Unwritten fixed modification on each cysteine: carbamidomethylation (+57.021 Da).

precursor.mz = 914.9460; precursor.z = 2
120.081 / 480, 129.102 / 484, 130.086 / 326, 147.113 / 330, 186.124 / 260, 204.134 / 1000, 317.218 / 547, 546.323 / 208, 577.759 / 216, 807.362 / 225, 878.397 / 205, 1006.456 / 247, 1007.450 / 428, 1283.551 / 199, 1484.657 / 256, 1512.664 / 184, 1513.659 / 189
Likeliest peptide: DSGREYVAQ(+0.98)FEASALGK (strong, 90%)
Modified residues: deamidation on Q9 | Chemical formula: C79H121N21O29 | Theoretical neutral mass: 1827.8639 Da | Precursor mass error: +7.4 ppm | Intensity explained: 96% | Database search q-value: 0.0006 | Taxon: Equus caballus | Measured neutral mass: 1827.877 Da | Order not fixed by the main ion series: D1-V7, A12-A14
What each peak is: 120.081 F immonium; 129.102 y1-H2O; 130.086 y1-NH3; 147.113 y1; 186.124 y2-H2O; 204.134 y2; 317.218 y3; 546.323 y6; 577.759 b10^2; 807.362 b7; 878.397 b8; 1007.450 b9; 1283.551 b11; 1484.657 a14; 1512.664 b14; 1513.659 b14 iso1

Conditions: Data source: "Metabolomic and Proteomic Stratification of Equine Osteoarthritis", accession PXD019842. The sample is from Equus caballus. Conditions of this sample: material: synovial fluid; extract: ProteoMiner depleted. Proteins were digested with trypsin. Recorded on Q Exactive.